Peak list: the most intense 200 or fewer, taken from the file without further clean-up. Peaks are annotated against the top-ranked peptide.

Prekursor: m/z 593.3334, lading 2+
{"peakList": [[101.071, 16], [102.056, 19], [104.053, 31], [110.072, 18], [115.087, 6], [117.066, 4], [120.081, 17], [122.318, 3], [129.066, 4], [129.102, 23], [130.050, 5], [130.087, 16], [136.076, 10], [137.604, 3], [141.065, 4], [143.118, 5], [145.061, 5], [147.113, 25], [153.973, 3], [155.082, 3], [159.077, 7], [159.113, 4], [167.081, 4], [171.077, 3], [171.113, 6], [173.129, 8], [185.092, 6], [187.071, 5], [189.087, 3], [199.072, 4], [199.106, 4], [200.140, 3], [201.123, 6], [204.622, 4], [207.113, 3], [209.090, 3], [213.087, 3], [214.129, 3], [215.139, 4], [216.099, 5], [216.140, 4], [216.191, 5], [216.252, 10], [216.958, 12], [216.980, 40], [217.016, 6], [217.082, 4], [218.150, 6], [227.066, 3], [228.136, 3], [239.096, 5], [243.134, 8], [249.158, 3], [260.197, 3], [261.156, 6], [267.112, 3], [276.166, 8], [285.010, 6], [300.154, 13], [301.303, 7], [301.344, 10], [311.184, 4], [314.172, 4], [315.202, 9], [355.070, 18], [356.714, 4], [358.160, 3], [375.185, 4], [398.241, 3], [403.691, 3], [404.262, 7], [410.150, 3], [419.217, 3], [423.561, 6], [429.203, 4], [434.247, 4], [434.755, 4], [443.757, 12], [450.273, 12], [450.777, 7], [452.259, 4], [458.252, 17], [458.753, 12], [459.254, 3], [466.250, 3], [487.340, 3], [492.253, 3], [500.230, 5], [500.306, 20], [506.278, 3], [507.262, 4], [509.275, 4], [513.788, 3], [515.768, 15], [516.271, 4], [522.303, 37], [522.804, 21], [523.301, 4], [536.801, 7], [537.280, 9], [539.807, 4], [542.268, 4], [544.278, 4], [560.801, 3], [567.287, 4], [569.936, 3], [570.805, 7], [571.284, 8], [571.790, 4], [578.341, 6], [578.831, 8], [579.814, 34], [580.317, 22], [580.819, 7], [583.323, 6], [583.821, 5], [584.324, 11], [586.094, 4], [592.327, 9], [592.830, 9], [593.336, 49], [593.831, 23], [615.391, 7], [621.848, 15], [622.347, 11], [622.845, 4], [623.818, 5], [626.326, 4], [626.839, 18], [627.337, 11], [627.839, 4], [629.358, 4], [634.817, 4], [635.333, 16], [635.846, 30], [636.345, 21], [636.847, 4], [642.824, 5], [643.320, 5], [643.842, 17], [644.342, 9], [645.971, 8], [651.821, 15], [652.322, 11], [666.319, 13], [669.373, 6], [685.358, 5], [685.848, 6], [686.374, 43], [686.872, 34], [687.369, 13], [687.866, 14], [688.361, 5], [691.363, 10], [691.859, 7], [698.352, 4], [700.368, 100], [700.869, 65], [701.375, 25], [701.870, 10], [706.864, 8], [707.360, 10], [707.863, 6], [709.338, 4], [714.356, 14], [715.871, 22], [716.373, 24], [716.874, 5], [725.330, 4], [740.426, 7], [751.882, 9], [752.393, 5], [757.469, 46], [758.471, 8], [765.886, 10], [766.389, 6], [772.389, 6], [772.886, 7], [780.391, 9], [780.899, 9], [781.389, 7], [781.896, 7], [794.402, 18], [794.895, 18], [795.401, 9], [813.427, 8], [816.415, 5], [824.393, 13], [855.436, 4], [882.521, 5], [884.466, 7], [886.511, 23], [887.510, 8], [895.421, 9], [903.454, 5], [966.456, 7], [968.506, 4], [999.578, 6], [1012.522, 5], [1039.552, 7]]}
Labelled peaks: y1 +K 147.113 | y2 +A 218.150 | y4 +RL 487.340 | y5 +Q 615.391 | y7 +AA 757.469 | y8 +E 886.511 | y8²⁺ 443.757 | y9 +L 999.578 | y9²⁺ 500.306 | b2 +AD 187.071 | b3 +L 300.154 | b4 +E 429.203 | b5 +A 500.230 | b8 +AQR 855.436 | b9 +L 968.506 | b10 +A 1039.552 | y1-H2O 129.102 | y1-NH3 130.087 | y2-H2O 200.140 | y2-NH3 201.123 | y8-H2O²⁺ 434.755 | b8-H2O²⁺ 419.217 | a2 159.077 | p-H2O²⁺ 584.324 | p²⁺ 593.336 | immonium Q 101.071 | immonium E 102.056 | y7 13C 758.471 | y8 13C 887.510
First choice: ADLEAAQRLAK
Certainty: 99%
Alternative assignments: none
PTMs: none | Molecular formula: C50H88N16O17 | Monoisotopic mass: 1184.6513 Da | Mass error: +0.8 ppm | Matched intensity: 18% | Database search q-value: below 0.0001 | Measured neutral mass: 1184.652 Da | Stretches of unproven order: A1-D2

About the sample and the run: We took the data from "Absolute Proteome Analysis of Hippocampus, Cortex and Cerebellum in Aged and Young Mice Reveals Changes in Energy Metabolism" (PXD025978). Sample species: Mus musculus. Recorded for this sample: strain: C57BL/10J; extract: SDS lysate, MED FASP LysC and trypsin digest. Protease: trypsin. Data were collected with HCD fragmentation on Q Exactive HF.